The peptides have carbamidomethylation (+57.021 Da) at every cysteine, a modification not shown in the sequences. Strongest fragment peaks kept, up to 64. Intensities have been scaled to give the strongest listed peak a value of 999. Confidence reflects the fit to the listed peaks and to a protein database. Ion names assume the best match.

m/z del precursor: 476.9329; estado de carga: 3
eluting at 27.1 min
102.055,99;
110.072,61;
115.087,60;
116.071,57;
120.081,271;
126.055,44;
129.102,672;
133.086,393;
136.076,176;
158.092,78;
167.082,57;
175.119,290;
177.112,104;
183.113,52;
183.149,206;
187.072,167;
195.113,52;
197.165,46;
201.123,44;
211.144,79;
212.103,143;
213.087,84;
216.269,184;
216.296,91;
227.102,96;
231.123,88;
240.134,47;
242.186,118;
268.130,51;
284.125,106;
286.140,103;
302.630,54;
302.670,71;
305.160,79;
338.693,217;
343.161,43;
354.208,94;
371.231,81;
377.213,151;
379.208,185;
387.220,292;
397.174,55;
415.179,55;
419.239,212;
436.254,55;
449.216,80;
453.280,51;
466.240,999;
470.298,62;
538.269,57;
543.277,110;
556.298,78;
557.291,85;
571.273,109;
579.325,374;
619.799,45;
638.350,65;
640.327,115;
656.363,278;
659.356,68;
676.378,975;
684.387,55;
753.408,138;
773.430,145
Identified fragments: 175.119 [y1]; 379.208 [y3]; 466.240 [y4]; 579.325 [y5]; 676.378 [y6]; 338.693 [y6(2+)]; 773.430 [y7]; 387.220 [y7(2+)]; 242.186 [b2]; 371.231 [b3]; 470.298 [b4]; 656.363 [b6]; 753.408 [b7]; 377.213 [b7(2+)]; 158.092 [y1-17]; 305.160 [y2-17]; 449.216 [y4-17]; 659.356 [y6-17]; 354.208 [b3-17]; 177.112 [b3-18(2+)]; 638.350 [b6-18]; 183.113 [int. IS-18]; 183.149 [int. PI-28]; 187.072 [int. GE]; 195.113 [int. PP]; 201.123 [int. IS]; 211.144 [int. PI]; 227.102 [int. EP]; 268.130 [int. EVG-18]; 284.125 [int. GEP]; 286.140 [int. EVG]; 415.179 [int. EVGE]; 102.055 [immonium E]; 120.081 [immonium F]
Top hit: LKEVGEPPISGFR
Estimated probability: 98%
Formula: C65H105N17O19
Calculated mass: 1427.7773 Da
Error: -0.3 ppm
Bond coverage: 9 of 12
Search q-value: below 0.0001
From protein: Fimbrin (EmuJ_000786800, A0A068Y664)
Residues: 522-534
Measured neutral mass: 1427.777 Da
Order not fixed by the main ion series: L1-K2, G5-E6, G11-F12

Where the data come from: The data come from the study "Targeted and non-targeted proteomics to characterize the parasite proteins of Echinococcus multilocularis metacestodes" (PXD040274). Origin (species): Echinococcus multilocularis. The sample: material: metacestode vesicle tissue; method: nanoLC C18, Q Exactive, data-dependent label-free. Digest: trypsin. Fragmentation by HCD.